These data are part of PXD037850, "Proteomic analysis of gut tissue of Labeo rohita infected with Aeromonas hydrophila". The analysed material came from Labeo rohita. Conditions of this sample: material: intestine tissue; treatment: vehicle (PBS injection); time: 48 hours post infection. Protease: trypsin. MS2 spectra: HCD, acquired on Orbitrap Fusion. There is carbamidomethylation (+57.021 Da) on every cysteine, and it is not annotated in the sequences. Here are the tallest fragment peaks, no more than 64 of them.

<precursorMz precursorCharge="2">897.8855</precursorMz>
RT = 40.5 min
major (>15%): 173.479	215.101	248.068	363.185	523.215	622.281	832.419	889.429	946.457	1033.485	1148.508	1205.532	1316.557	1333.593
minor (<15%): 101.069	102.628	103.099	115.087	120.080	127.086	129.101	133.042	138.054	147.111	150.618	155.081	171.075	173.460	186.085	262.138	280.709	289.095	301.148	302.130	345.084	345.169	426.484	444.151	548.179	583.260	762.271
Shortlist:
1) VDSCQGDSGGPLVCTDK (0.99)
Modifications: only the fixed ones | Elemental formula: C70H115N21O30S2 | Calculated monoisotopic mass: 1793.7560 Da | Backbone bonds with an ion: 14 of 16 | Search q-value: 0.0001 | Order not shown by the fragments: V1-D2, P11-L12
Peak assignments: 101.069: Imm-Q, 127.086: internal GP-CO, 129.101: y1-H2O, 133.042: Imm-C(cam), 147.111: y1, 155.081: internal GP, 186.085: internal QG, 215.101: b2, 248.068: internal SC, 262.138: y2, 289.095: internal CQ, 302.130: b3, 345.169: y3-H2O, 363.185: y3, 444.151: b4-H2O, 523.215: y4, 622.281: y5, 762.271: b7, 832.419: y7, 889.429: y8, 946.457: y9, 1033.485: y10, 1148.508: y11, 1205.532: y12, 1316.557: y13-NH3, 1333.593: y13